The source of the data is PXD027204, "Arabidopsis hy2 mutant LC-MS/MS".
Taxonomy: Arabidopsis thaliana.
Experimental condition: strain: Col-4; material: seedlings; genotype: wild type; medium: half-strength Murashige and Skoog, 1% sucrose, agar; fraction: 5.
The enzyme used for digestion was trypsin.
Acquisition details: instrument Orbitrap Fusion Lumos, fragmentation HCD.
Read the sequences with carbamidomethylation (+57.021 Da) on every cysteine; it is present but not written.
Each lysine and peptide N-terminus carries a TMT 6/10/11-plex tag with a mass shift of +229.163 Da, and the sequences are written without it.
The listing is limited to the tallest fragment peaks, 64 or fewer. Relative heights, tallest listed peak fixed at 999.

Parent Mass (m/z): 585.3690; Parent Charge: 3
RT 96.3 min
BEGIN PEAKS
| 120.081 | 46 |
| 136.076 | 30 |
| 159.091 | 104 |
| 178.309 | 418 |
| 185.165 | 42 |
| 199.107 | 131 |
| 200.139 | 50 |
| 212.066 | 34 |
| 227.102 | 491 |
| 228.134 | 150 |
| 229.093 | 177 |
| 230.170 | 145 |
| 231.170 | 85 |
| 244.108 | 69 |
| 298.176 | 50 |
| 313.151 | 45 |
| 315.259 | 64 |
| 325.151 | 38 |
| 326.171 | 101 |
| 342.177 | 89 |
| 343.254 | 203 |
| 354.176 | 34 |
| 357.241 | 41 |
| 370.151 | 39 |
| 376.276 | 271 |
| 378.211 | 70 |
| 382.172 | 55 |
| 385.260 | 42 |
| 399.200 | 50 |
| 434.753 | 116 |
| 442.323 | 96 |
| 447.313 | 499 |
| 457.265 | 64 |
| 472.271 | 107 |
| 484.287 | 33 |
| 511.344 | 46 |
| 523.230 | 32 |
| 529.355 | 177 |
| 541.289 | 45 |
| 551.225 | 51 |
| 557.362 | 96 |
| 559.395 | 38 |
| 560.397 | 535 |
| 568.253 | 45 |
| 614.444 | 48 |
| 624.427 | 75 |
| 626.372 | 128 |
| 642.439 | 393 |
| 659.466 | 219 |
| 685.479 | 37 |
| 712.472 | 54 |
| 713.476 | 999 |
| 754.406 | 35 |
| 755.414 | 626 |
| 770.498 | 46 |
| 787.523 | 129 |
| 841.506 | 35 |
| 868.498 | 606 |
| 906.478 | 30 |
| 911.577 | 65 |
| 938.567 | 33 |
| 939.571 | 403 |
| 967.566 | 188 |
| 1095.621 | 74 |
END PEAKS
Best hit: IPADELVQVIAK - 99%
Chemical formula: C75[13C]8H142N16[15N]2O22
Precursor error: +5.5 ppm
Fragment assignments:
- 376.276: y1+
- 447.313: y2+
- 560.397: y3+
- 659.466: y4+
- 787.523: y5+
- 343.254: b1+
- 511.344: b3+
- 626.372: b4+
- 755.414: b5+
- 868.498: b6+
- 967.566: b7+
- 1095.621: b8+
- 642.439: y4-NH3+
- 770.498: y5-NH3+
- 315.259: a1+
- 200.139: int. VQ-CO
- 228.134: int. VQ
- 230.170: cleaved tag
Likely also present: IVSLAPEVL (2+), giving y2+ 231.170, b2+ 442.323, y4+ 457.265, b3+ 529.355, b5+ 713.476, b7+ 939.571